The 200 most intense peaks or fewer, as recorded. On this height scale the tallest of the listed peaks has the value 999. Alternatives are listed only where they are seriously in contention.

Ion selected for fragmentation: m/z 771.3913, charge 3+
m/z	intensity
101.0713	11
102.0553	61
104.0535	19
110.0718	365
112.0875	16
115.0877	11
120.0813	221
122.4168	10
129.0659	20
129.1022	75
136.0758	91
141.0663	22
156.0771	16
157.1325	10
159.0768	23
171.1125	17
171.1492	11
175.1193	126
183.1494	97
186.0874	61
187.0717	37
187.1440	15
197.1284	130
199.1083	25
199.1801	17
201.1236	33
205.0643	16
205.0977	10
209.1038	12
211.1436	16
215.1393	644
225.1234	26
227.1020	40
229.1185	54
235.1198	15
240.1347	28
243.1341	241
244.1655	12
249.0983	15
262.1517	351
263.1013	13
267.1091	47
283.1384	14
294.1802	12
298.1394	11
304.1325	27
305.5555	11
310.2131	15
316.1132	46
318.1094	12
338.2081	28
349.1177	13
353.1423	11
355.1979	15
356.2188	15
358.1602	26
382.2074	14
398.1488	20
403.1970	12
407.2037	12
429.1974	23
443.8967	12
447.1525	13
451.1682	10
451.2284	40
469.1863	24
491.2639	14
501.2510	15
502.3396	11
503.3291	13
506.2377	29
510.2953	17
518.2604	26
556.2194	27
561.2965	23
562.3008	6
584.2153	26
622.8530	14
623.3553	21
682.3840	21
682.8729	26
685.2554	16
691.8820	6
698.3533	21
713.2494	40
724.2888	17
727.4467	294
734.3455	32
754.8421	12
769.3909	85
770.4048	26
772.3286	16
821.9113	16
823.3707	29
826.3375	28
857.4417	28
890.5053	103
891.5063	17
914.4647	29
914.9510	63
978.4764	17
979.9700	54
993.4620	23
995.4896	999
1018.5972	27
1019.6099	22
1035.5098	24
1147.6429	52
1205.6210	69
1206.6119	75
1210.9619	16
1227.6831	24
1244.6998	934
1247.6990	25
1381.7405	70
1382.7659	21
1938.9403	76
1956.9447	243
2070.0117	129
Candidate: ELLEDAMEHPEKYPQLTIR - 99%
Mods: none; Formula: C102H162N26O33S; Calculated mass: 2311.1518 Da; Precursor mass error: +0.1 ppm; Matched intensity: 55%; From protein: Formate acetyltransferase (pflB, A0AAE6IX37); Residues the ladder does not order: E1-L2, D5-E8, P14-Q15, L16-I18
Explained peaks: imm Q = 101.0713 | a1 = 102.0553 | imm M = 104.0535 | imm H = 110.0718 | imm R-17 = 112.0875 | imm Y = 136.0758 | int DA-28 = 159.0768 | y1 = 175.1193 | int DA = 187.0717 | int PE-28 = 199.1083 | a2 = 215.1393 | b2-18 = 225.1234 | int PE = 227.1020 | int HP = 235.1198 | b2 = 243.1341 | int EH-18 = 249.0983 | int EH = 267.1091 | int EDA = 316.1132 | int DAM = 318.1094 | b3-18 = 338.2081 | int PEK = 355.1979 | b3 = 356.2188 | int LED = 358.1602 | int MEH = 398.1488 | int LEDA = 429.1974 | int EDAM = 447.1525 | int AMEH = 469.1863 | y4 = 502.3396 | int PEKY = 518.2604 | y10^2+ = 622.8530 | y11-18^2+ = 682.3840 | y11-17^2+ = 682.8729 | y6 = 727.4467 | y7 = 890.5053 | y7 isotope = 891.5063 | y15^2+ = 914.4647 | y8 = 1018.5972 | y17^2+ = 1035.5098 | y9 = 1147.6429 | y10-17 = 1227.6831 | y10 = 1244.6998 | y11 = 1381.7405 | y16-18 = 1938.9403 | y16 = 1956.9447 | y17 = 2070.0117
Probably co-isolated: LDFGSGM[+15.9949]VVANPIPEAHAIDSR (3+, m/z 771.39): b2 = 229.1185 | y2 = 262.1517 | y5 = 561.2965 | y6 = 698.3533 | y7 = 769.3909 | y9 = 995.4896 | y11 = 1205.6210

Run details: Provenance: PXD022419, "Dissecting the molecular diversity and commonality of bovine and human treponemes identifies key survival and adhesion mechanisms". Conditions of this sample: material: cell pellet. The protease here was trypsin. The measurements were made on Q Exactive.